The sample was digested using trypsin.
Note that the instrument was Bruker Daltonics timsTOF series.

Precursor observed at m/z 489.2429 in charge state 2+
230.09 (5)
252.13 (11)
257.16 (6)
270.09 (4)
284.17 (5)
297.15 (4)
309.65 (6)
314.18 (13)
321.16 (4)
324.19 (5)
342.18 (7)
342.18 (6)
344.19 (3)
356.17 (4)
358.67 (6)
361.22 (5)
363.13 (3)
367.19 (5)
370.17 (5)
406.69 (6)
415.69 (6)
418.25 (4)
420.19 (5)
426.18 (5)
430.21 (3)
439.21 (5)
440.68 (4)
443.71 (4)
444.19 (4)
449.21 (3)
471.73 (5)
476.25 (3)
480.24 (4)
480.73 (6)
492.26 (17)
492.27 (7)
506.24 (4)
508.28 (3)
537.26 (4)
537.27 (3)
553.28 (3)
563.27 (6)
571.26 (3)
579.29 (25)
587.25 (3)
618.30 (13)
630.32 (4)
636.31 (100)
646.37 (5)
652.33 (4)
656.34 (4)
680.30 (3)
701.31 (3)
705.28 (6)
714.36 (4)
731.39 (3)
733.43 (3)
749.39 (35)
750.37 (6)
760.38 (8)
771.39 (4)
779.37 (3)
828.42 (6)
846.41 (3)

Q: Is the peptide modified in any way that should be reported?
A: No, none to report.

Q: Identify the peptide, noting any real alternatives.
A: GGNLGSMSVR [almost certain]

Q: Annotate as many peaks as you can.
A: {"361.22": "y3", "492.26": "y4", "579.29": "y5", "636.31": "y6", "749.39": "y7", "342.18": "b4", "257.16": "y2-NH3", "344.19": "y3-NH3", "618.30": "y6-H2O", "309.65": "y6-H2O^2+", "731.39": "y7-H2O", "846.41": "y8-NH3", "314.18": "a4", "480.24": "prec-H2O^2+", "480.73": "prec-NH3^2+", "363.13": "GSMS internal"}

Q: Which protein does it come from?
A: GAS2-like protein 3 (GAS2L3, Q86XJ1), residues 361 to 370.

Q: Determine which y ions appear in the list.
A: y3, y4, y5, y6 and y7.

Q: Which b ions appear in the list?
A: b4.